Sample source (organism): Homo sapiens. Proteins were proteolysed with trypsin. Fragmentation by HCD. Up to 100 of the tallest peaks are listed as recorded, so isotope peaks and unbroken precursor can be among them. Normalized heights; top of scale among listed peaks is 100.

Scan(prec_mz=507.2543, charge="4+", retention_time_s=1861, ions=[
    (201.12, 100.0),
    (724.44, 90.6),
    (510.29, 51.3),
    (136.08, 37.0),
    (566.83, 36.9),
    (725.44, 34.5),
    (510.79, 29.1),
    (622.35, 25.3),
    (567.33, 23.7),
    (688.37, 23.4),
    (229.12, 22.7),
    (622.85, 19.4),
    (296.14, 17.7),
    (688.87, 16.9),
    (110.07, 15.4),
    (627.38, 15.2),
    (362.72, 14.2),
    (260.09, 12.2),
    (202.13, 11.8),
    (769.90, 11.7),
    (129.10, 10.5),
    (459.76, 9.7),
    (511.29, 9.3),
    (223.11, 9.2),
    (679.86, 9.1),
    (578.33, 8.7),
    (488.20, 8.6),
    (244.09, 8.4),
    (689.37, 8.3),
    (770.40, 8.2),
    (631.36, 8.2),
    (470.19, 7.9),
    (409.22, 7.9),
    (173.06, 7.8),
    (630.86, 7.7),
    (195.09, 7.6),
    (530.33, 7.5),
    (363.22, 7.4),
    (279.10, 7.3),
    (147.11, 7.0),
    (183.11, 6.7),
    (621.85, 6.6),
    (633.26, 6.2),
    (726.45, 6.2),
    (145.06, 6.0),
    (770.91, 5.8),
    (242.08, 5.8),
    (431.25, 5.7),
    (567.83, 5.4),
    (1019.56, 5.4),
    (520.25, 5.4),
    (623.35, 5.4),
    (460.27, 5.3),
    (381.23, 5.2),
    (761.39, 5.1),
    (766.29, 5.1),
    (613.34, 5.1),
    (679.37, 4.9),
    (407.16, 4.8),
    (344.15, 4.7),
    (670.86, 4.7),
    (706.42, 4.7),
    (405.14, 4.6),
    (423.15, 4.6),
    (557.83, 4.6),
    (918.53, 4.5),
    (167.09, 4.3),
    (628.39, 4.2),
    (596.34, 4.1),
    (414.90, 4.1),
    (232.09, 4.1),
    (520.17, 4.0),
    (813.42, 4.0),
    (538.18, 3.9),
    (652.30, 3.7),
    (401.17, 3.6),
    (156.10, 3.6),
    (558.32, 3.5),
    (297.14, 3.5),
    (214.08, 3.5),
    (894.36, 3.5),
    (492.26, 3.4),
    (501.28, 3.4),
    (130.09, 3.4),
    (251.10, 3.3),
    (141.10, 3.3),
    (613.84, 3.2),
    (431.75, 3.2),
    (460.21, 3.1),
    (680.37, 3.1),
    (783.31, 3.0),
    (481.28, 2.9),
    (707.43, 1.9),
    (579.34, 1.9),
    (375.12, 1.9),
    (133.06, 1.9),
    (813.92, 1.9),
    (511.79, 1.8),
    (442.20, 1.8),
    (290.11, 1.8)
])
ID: DLDGSYDQLTGHPPGPTKK
Confidence: 99%
Calculated monoisotopic mass: 2024.9803 Da
Intensity explained: 92%
Bonds covered: 14 of 18
Protein match: A-type potassium channel modulatory protein KCNIP2 (KCNIP2, Q9NS61)
Species: Homo sapiens
Measured neutral mass: 2024.988 Da
Residues whose order the peaks leave open: D1-L2, G15-K18
Annotated peaks: 201.12 is a2; 724.44 is y7; 510.29 is y10++; 136.08 is imm Y; 566.83 is y11++; 725.44 is y7 13C; 510.79 is y10++ 13C; 622.35 is y12-NH3++; 567.33 is y11++ 13C; 688.37 is y13++; 229.12 is b2; 622.85 is y12-NH3++ 13C; 296.14 is TGH internal; 688.87 is y13++ 13C; 110.07 is imm H; 627.38 is y6; 362.72 is y7++; 260.09 is DGS internal; 202.13 is a2 13C; 769.90 is y14++; 129.10 is y1-H2O; 459.76 is y9++; 511.29 is y10++ 13C2; 223.11 is SY-CO internal; 679.86 is y13-NH3++; 578.33 is PPGPTK internal; 488.20 is b5; 244.09 is DQ internal; 689.37 is y13++ 13C2; 770.40 is y14++ 13C; 631.36 is y12++ 13C; 470.19 is b5-H2O; 409.22 is LTGH internal; 173.06 is DG internal; 630.86 is y12++; 195.09 is GH internal; 530.33 is y5; 363.22 is y7++ 13C; 279.10 is YD internal; 147.11 is y1; 621.85 is y12-H2O++; 633.26 is b6-H2O; 726.45 is y7 13C2; 145.06 is GS internal; 770.91 is y14++ 13C2; 242.08 is DGS-H2O internal; 431.25 is y8++; 567.83 is y11++ 13C2; 1019.56 is y10; 623.35 is y12-NH3++ 13C2; 460.27 is y9++ 13C; 761.39 is y14-NH3++; 766.29 is b7; 679.37 is y13-H2O++; 407.16 is YDQ internal; 344.15 is b3; 706.42 is y7-H2O; 423.15 is DGSY internal; 557.83 is y11-H2O++; 918.53 is y9; 167.09 is GH-CO internal; 628.39 is y6 13C; 813.42 is y15++; 401.17 is b4; 558.32 is y11-H2O++ 13C; 297.14 is TGH internal 13C; 894.36 is b8; 501.28 is y10-H2O++; 130.09 is y1-NH3; 251.10 is SY internal; 431.75 is y8++ 13C; 460.21 is a5; 680.37 is y13-NH3++ 13C; 481.28 is PGPTK internal; 707.43 is y7-H2O 13C; 579.34 is PPGPTK internal 13C; 511.79 is y10++ 13C3